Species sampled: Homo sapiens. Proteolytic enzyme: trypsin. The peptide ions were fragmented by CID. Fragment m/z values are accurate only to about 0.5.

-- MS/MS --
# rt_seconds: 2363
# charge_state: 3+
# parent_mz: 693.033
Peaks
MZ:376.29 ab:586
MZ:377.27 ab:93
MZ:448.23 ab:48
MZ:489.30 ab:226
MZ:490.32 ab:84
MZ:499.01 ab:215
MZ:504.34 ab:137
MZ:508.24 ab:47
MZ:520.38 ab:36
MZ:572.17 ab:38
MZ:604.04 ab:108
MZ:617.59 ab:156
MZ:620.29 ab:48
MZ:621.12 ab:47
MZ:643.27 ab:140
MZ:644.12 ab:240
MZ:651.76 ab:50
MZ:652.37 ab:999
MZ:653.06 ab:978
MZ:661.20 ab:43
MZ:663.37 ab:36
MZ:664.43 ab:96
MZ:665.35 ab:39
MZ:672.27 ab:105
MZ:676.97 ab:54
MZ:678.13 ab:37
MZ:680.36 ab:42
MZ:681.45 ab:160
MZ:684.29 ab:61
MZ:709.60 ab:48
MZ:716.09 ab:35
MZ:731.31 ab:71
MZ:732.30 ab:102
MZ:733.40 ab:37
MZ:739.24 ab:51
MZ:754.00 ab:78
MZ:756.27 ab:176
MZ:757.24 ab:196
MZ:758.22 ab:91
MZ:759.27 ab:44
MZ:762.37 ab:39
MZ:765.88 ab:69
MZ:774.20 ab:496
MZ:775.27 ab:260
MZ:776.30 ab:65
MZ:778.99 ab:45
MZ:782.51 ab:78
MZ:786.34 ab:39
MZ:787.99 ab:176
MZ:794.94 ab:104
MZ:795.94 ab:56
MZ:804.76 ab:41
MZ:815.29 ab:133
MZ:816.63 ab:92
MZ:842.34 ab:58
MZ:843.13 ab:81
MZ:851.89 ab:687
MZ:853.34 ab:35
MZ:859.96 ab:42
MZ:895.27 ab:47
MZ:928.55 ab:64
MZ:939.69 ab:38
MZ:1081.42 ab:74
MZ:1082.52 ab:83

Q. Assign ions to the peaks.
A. 376.29 -> y1 +K(+229.16), 489.30 -> y2 +L, 617.59 -> y3 +Q, 732.30 -> y4 +D, 499.01 -> y6++ +TY, 604.04 -> y8++ +PL, 652.37 -> y9++ +P, 765.88 -> y11++ +NL, 661.20 -> b6, 774.20 -> b7 +L, 1081.42 -> b10 +PPL, 794.94 -> b14++, 851.89 -> b15++ +L, 756.27 -> b7-H2O, 853.34 -> b8-H2O, 664.43 -> b12-H2O++, 643.27 -> b6-H2O or y9-H2O++, 644.12 -> b6-NH3 or y9-NH3++, 757.24 -> b7-NH3 or y11-H2O++, 377.27 -> y1 M+1, 490.32 -> y2 M+1, 733.40 -> y4 M+1, 775.27 -> b7 M+1

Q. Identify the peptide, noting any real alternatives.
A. TVC(+57.02)GENLPPLTYDQLK(+229.16) [0.99]